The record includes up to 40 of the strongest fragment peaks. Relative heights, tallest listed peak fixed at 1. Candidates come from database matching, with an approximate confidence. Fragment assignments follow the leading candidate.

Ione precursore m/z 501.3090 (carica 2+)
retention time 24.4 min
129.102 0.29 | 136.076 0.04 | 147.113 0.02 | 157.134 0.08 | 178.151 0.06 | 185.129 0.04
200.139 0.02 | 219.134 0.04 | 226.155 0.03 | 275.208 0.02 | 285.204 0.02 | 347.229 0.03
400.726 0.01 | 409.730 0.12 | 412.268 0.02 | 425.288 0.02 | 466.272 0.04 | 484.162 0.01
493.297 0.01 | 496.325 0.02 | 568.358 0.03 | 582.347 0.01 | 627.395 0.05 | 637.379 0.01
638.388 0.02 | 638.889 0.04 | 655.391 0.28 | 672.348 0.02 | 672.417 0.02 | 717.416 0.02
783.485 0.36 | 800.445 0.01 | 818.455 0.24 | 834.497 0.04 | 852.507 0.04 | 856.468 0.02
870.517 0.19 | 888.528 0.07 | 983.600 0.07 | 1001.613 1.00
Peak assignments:
mz,ion
219.134,y2 +SL
347.229,y3 +K
717.416,y7
285.204,b2 +KR
655.391,b6
783.485,b7 +K
870.517,b8 +S
637.379,b6-H2O
852.507,b8-H2O
627.395,a6
1001.613,p
Potential peptides:
#1 KRPSSVKSL (0.98)
Modifications: none | Calculated mass: 1000.6029 Da | Mass error: +0.5 ppm | From protein: Protein KIBRA (WWC1, Q8IX03) | Location: 971-979 | Residues whose order the peaks leave open: K1-R2, P3-V6
Likely co-fragmented peptide: ALYSGVHKK/2 at m/z 501.79, with y1 147.113, b2 185.129, y2 275.208, y3 412.268, y5 568.358, y7 818.455, b8 856.468

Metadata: Biological source: Homo sapiens. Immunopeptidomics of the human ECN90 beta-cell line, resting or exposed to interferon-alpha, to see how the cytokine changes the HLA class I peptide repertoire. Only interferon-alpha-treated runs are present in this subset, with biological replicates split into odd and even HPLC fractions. HLA-I immunoprecipitation with W6/32 antibody, peptides eluted in 10% acetic acid, fractionated by RP-HPLC (odd/even pools), analysed on Ultimate 3000 RSLCnano with Fusion Lumos, C18 column, DDA, label-free. Conditions of this sample: strain: ECN90 beta-cell line; material: pancreatic beta cells; treatment: interferon-alpha; fraction: even HPLC fractions pool. Proteolytic digestion was not part of the sample preparation.